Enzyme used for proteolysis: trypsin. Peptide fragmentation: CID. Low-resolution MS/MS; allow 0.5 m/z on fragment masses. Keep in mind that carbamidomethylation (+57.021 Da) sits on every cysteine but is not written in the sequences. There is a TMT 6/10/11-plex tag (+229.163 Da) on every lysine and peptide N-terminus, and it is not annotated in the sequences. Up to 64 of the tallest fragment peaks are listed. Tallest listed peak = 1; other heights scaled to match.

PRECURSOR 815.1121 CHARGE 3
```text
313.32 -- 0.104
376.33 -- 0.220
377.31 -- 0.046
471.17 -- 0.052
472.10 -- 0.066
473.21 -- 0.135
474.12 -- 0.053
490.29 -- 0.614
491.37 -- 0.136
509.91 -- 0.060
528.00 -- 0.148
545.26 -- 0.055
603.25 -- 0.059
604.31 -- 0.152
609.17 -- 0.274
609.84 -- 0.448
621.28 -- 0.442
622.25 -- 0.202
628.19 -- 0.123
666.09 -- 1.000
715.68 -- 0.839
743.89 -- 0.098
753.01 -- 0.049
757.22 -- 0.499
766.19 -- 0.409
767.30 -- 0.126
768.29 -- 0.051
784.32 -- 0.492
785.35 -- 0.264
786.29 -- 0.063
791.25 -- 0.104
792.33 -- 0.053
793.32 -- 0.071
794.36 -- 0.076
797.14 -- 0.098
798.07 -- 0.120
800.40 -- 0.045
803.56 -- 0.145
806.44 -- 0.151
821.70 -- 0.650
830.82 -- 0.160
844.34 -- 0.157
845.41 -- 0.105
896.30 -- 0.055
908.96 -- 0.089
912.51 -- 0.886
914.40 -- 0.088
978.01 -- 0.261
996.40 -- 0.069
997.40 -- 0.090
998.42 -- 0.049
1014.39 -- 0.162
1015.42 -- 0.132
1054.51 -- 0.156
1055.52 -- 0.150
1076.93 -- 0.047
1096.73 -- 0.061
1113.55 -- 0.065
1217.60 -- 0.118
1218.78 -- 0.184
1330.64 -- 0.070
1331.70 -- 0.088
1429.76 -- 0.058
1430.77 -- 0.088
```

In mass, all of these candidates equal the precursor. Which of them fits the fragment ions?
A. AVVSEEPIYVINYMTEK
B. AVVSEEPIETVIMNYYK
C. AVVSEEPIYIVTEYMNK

C.

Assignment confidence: 0.99
Assignments: 376.33 -> y1, 377.31 -> y1 iso1, 473.21 -> y2-NH3, 474.12 -> y2-NH3 iso1, 490.29 -> y2, 491.37 -> y2 iso1, 528.00 -> b8^2, 603.25 -> y3-H2O, 604.31 -> y3-NH3, 609.17 -> b9^2, 621.28 -> y3, 622.25 -> y3 iso1, 666.09 -> b10^2, 715.68 -> b11^2, 766.19 -> b12^2, 784.32 -> y4, 785.35 -> y4 iso1, 800.40 -> y11^2, 821.70 -> b13-H2O^2, 830.82 -> b13^2, 844.34 -> b6, 845.41 -> b6 iso1, 896.30 -> y5-NH3, 996.40 -> y6-H2O, 997.40 -> y6-NH3, 998.42 -> y6-NH3 iso1, 1014.39 -> y6, 1015.42 -> y6 iso1, 1054.51 -> b8, 1113.55 -> y7, 1217.60 -> b9, 1330.64 -> b10, 1429.76 -> b11